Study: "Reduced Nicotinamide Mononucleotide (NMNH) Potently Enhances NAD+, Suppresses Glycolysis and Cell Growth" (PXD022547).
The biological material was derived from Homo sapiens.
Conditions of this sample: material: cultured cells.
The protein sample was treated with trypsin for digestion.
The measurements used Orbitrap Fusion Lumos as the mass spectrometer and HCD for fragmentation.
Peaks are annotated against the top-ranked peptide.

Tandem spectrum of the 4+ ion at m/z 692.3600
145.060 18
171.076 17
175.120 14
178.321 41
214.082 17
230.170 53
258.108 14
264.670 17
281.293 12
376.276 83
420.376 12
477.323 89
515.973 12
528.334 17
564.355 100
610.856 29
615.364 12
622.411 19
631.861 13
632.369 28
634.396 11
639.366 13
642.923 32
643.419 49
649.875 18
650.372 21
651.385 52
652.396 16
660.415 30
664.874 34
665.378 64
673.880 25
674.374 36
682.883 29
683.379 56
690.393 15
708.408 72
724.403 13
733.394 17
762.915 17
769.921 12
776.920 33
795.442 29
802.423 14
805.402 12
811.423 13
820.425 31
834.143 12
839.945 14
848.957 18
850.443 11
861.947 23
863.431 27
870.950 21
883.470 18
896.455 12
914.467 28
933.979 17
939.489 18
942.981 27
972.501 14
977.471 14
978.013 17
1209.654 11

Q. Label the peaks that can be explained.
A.
  376.28 y1 +K[TMT6plex]
  477.32 y2 +T
  564.36 y3 +S
  651.39 y4 +S
  708.41 y5 +G
  795.44 y6 +S
  939.49 y8 +GS
  863.43 b6
  610.86 b7++ +K[TMT6plex]
  639.37 b8++ +G
  682.88 b9++ +S
  733.39 b10++ +T
  776.92 b11++ +S
  820.43 b12++ +S
  870.95 b13++ +T
  914.47 b14++ +S
  942.98 b15++ +G
  690.39 y5-H2O
  171.08 b2-H2O
  258.11 b3-H2O
  615.36 b4-H2O
  673.88 b9-H2O++
  674.37 b9-NH3++
  724.40 b10-H2O++
  811.42 b12-H2O++
  861.95 b13-H2O++
  933.98 b15-H2O++
  145.06 int GS
  230.17 cleaved tag

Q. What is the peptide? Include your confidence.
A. TSSK[TMT6plex]DDK[TMT6plex]GSTSSTSGSSGSSTK[TMT6plex]
Confidence: 99%

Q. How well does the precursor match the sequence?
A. The m/z calculates to 692.3607, so the error is -0.9 ppm.

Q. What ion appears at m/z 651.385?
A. The peak at m/z 651.385 belongs to y4, i.e. the last 4 residues (SSTK), charge 1+.

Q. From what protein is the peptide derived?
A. SAFB-like transcription modulator (SLTM, Q9NWH9), residues 363 to 384.

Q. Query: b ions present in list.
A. b6, b7, b8, b9, b10, b11, b12, b13, b14 and b15.